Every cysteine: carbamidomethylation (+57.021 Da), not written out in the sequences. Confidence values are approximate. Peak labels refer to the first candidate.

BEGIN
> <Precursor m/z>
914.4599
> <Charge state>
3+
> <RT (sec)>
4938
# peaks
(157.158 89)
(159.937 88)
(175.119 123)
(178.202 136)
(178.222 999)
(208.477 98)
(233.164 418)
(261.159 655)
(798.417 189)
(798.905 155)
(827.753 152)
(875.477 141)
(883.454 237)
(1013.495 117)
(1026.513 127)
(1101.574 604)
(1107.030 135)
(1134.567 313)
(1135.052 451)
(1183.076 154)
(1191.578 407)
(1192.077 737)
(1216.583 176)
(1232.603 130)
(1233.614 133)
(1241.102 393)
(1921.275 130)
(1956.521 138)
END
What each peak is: y(1) +R at 175.119 | y(7) at 875.477 | y(9) +PE at 1101.574 | y(14)++ at 883.454 | y(18)++ at 1134.567 | y(19)++ +N at 1191.578 | y(20)++ +V at 1241.102 | b(2) +IF at 261.159 | y(20)-NH3++ at 1232.603 | a(2) at 233.164 | y(19)++ 13C at 1192.077
Peptide matches: {"IFVNGCWVGIHK(+114.04)DPEQLMNTLR": "very likely, 90%"}
Mass error: +0.0 ppm
Share of listed intensity explained: 55%
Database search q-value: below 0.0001
Protein: DNA-directed RNA polymerase II subunit RPB2 (POLR2B, P30876)
Organism: Homo sapiens
Order not shown by the fragments: I1-F2, G5-V8, G9-D13, P14-E15, Q16-L21

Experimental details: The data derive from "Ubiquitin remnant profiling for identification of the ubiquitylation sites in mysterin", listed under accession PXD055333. The sample was sourced from Homo sapiens. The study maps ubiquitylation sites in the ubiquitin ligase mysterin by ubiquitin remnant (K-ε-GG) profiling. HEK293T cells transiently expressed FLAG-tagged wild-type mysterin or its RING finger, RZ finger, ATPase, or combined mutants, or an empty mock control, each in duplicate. Recorded for this sample: strain: HEK293T; material: cells; genotype: mysterin RING finger mutant (H4014N) overexpression; extract: K-ε-GG ubiquitin remnant peptide enrichment. Proteolysis: trypsin. The peptide ions were fragmented by HCD; the mass spectrometer was Orbitrap Fusion Lumos.